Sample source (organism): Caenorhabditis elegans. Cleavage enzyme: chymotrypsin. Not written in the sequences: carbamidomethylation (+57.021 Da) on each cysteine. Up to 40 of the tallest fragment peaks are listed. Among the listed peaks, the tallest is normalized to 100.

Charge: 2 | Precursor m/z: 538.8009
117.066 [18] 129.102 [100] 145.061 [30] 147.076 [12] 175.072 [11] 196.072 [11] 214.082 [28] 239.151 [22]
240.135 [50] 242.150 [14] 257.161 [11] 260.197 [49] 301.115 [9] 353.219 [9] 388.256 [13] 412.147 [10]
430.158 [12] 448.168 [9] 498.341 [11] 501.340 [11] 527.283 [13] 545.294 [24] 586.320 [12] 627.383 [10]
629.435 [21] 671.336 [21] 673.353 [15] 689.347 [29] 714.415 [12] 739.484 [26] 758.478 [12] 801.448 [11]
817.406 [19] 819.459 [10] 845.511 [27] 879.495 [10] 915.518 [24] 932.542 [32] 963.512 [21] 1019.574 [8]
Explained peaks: 260.197 -> y2 +KL, 388.256 -> y3 +Q, 501.340 -> y4 +I, 629.435 -> y5 +K, 758.478 -> y6 +E, 845.511 -> y7 +S, 932.542 -> y8 +S, 1019.574 -> y9 +S, 145.061 -> b2 +GS, 448.168 -> b5 +SSE, 689.347 -> b7 +KI, 817.406 -> b8 +Q, 915.518 -> y8-NH3, 214.082 -> b3-H2O, 301.115 -> b4-H2O, 430.158 -> b5-H2O, 671.336 -> b7-H2O, 117.066 -> a2, 147.076 -> internal SS-CO, 175.072 -> internal SS, 242.150 -> internal IQ, 257.161 -> internal QK, 498.341 -> internal KIQK
Candidate: GSSSEKIQKL
P(correct): 99%
Formula: C45H81N13O17
Bond coverage: 8 of 9
Taxon: Bos taurus
Measured neutral mass: 1075.587 Da
Cleavage: one end was not made by the enzyme